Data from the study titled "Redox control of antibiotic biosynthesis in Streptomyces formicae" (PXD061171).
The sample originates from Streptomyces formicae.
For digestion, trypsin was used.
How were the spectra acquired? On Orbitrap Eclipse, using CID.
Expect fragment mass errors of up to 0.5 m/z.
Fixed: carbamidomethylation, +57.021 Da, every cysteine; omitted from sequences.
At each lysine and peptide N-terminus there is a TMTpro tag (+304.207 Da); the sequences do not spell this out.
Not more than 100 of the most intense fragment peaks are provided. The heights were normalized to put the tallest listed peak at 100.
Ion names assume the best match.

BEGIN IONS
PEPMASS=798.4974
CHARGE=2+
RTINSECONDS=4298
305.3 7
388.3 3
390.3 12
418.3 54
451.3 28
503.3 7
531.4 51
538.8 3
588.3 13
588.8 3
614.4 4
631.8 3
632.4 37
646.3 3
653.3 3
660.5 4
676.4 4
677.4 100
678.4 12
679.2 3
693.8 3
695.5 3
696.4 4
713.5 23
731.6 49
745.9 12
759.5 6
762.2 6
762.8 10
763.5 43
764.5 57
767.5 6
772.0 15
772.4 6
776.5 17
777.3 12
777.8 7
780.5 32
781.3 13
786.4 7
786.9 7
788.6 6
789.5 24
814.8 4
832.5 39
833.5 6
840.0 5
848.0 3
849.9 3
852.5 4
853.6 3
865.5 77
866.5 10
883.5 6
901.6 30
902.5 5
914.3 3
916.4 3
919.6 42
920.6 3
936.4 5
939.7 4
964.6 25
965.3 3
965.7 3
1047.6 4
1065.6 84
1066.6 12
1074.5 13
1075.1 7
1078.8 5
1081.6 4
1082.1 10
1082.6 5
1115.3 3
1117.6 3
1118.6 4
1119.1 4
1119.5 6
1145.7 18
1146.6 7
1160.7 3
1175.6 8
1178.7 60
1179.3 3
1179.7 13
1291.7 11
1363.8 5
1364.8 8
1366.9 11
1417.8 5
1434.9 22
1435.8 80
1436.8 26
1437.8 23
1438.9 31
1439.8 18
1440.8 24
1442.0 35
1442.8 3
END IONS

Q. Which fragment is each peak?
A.
- 451.3: y1
- 677.4: y3
- 764.5: y4
- 865.5: y5
- 964.6: y6
- 1065.6: y7
- 1178.7: y8
- 418.3: b1
- 531.4: b2
- 632.4: b3
- 731.6: b4
- 832.5: b5
- 919.6: b6
- 1145.7: b8
- 660.5: y3-NH3
- 1047.6: y7-H2O
- 1160.7: y8-H2O
- 614.4: b3-H2O
- 713.5: b4-H2O
- 901.6: b6-H2O
- 390.3: a1
- 789.5: prec-H2O++
- 678.4: y3 13C
- 833.5: b5 13C
- 866.5: y5 13C
- 902.5: b6-H2O 13C
- 920.6: b6 13C
- 1066.6: y7 13C
- 1146.6: b8 13C

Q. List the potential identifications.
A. LITVTSPEK
Confidence: very strong, 99%
Not ruled out: none found

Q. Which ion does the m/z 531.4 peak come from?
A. The signal at m/z 531.4 corresponds to b2, namely the first 2 residues (LI), charge 1+.